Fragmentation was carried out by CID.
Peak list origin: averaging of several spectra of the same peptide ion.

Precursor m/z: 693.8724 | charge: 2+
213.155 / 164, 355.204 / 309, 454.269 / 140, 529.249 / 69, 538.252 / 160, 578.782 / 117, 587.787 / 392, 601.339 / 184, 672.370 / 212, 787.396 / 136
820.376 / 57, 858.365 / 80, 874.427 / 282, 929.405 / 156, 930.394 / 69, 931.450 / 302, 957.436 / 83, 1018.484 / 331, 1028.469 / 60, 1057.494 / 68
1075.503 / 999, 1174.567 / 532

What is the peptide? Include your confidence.
VLVGSGSDAFVHAK (confidence 99%)

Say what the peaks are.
{"y11": 1075.503, "y12": 1174.567, "y12(2+)": 587.787, "y10": 1018.484, "y3": 355.204, "y9": 931.450, "y8": 874.427, "y6": 672.370, "y5": 601.339, "b2": 213.155, "y11(2+)": 538.252, "y4": 454.269, "y7": 787.396, "y12-18(2+)": 578.782, "y11-18(2+)": 529.249, "y11-18": 1057.494}

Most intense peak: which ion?
The peak at m/z 1075.503 is assigned to y11, which represents the last 11 residues (GSGSDAFVHAK), charge 1+.

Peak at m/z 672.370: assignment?
For m/z 672.370, the assignment is y6: the last 6 residues (AFVHAK), charge 1+.

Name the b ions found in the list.
b2.

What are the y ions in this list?
y3, y4, y5, y6, y7, y8, y9, y10, y11 and y12.